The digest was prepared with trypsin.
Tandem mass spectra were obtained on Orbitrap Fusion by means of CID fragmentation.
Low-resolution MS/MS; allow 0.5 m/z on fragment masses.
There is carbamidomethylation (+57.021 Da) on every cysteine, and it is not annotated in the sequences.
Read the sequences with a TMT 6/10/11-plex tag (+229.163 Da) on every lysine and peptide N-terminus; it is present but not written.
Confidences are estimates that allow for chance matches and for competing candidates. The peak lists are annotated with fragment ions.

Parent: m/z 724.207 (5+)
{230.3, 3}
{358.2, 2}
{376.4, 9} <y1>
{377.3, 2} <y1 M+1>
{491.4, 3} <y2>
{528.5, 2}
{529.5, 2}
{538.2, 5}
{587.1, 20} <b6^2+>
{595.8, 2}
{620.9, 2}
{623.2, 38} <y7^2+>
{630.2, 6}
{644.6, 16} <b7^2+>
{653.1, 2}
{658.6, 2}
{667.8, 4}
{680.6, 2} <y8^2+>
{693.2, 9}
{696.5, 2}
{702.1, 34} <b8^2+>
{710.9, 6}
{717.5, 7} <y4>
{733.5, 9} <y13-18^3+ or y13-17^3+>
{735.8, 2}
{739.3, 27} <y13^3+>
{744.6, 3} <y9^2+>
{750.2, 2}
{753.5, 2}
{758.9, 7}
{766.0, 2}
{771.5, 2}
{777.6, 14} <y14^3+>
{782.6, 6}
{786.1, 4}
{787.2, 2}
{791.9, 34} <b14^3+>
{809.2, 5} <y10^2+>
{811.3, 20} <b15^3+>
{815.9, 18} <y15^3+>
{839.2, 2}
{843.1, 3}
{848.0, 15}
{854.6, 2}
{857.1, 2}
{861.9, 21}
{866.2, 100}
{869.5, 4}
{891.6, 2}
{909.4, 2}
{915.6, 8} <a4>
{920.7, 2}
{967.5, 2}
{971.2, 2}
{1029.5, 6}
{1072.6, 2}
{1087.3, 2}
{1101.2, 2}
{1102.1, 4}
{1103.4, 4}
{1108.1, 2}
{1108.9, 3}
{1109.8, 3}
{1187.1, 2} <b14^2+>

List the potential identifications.
- QVEKNDDDQKIEQDGIKPEDK (very strong, 99%)

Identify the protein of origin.
Neuromodulin (GAP43, P17677), residues 10 to 30.